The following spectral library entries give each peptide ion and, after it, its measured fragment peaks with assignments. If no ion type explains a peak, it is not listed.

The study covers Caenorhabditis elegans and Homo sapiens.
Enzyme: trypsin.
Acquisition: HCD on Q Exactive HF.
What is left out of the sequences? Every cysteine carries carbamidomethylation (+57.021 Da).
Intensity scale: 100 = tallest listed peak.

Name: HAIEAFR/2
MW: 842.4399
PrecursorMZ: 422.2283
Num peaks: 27
86.097 5 Imm-L/I
110.072 100 Imm-H
112.087 3 Imm-R-NH3
120.081 7 Imm-F
157.134 2 int. AI-CO
158.092 5 y1-NH3
175.119 16 y1
181.108 30 a2
185.129 3 int. AI
191.118 1 int. AF-CO
201.088 2 int. EA
209.104 39 b2
215.138 1 int. IE-CO
219.114 2 int. AF
243.135 2 int. IE
304.178 5 b3-H2O
305.161 7 y2-NH3
314.172 6 int. AIE
322.187 3 b3
376.199 5 y3-NH3
385.211 2 int. AIEA
393.224 10 y3
413.224 2 precursor-H2O²⁺
504.258 1 b5-H2O
522.267 11 b5
635.352 26 y5
706.390 33 y6
P(correct): 99%

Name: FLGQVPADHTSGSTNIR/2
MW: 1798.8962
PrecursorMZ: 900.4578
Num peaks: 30
175.119 8 y1
186.088 23 int. GQ
233.165 23 a2
261.160 27 b2
285.155 8 int. GQV
299.172 12 int. LGQ
318.182 5 b3
398.240 4 int. LGQV
418.246 7 a4
421.184 4 int. PADH
446.240 23 b4
486.746 5 y9²⁺
517.316 6 a5
544.261 5 y10²⁺
545.307 6 b5
619.300 13 y12-H2O²⁺
628.306 46 y12²⁺
647.351 5 y6
668.839 4 y13-H2O²⁺
677.845 8 y13²⁺
734.375 9 y7
770.381 5 y15²⁺
835.429 14 y8
972.489 29 y9
1087.505 7 y10
1158.555 5 y11
1237.582 6 y12-H2O
1255.604 100 y12
1354.688 10 y13
1539.735 5 y15
P(correct): 99%